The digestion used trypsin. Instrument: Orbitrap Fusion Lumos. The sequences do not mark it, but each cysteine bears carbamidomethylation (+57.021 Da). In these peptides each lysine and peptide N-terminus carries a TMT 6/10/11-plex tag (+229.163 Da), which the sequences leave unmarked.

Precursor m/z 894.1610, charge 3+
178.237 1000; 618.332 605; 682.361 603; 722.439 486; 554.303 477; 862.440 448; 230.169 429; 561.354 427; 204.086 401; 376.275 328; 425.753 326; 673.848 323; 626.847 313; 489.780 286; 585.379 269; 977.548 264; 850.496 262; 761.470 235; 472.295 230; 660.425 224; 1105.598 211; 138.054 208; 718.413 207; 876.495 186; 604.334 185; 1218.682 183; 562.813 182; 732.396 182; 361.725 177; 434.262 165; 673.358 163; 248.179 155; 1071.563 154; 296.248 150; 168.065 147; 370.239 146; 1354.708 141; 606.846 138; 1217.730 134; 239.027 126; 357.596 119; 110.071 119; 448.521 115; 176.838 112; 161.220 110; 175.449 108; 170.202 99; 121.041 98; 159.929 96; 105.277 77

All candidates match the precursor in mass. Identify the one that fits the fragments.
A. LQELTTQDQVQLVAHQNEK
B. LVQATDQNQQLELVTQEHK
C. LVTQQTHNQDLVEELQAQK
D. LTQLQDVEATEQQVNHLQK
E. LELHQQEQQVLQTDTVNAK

Answer E: LELHQQEQQVLQTDTVNAK. Matching b and y ions: 2 for A, 2 for B, 1 for C, 1 for D and 18 for E.

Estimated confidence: high
Fragment ions: 618.33 = b8^2+, 682.36 = b9^2+, 722.44 = b4, 554.30 = b7^2+, 230.17 = intact tag, 561.35 = y3, 376.28 = y1, 425.75 = b5^2+, 673.85 = b9-NH3^2+, 489.78 = b6^2+, 585.38 = b3, 977.55 = y7, 850.50 = b5, 761.47 = y5, 472.30 = b2, 660.43 = y4, 1105.60 = y8, 876.50 = y6, 1218.68 = y9, 361.73 = b4^2+, 673.36 = b9-H2O^2+, 110.07 = Imm-H